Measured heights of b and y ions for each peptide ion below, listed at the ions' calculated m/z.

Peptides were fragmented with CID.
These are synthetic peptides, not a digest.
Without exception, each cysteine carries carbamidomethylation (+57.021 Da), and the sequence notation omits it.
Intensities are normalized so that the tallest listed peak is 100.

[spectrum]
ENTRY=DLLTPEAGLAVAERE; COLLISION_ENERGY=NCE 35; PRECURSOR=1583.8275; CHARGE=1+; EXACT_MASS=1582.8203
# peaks
1. 844.45;2 "y8"
2. 915.49;22 "y9"
3. 1141.58;8 "y11"
4. 1242.63;2 "y12"
5. 1355.72;4 "y13"
6. 1436.77;8 "b14"
7. 1468.80;100 "y14"

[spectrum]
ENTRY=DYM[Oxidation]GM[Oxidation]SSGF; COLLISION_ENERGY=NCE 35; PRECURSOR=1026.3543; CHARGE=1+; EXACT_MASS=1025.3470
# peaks
1. 397.17;2 "y4"
2. 426.13;6 "b3"
3. 483.15;7 "b4"
4. 544.21;7 "y5"
5. 601.23;47 "y6"
6. 630.19;100 "b5"
7. 717.22;43 "b6"
8. 748.26;72 "y7"
9. 804.25;71 "b7"
10. 861.28;58 "b8"
11. 911.33;11 "y8"

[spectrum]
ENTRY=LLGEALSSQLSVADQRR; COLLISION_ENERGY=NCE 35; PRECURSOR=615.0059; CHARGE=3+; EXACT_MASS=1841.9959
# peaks
1. 227.18;4 "b2"
2. 413.24;2 "b4"
3. 484.28;2 "b5"
4. 580.31;3 "y10 2+"
5. 597.36;3 "b6"
6. 623.83;10 "y11 2+"
7. 680.37;13 "y12 2+"
8. 715.89;18 "y13 2+"
9. 780.41;4 "y14 2+"
10. 808.92;100 "y15 2+"
11. 865.46;5 "y16 2+"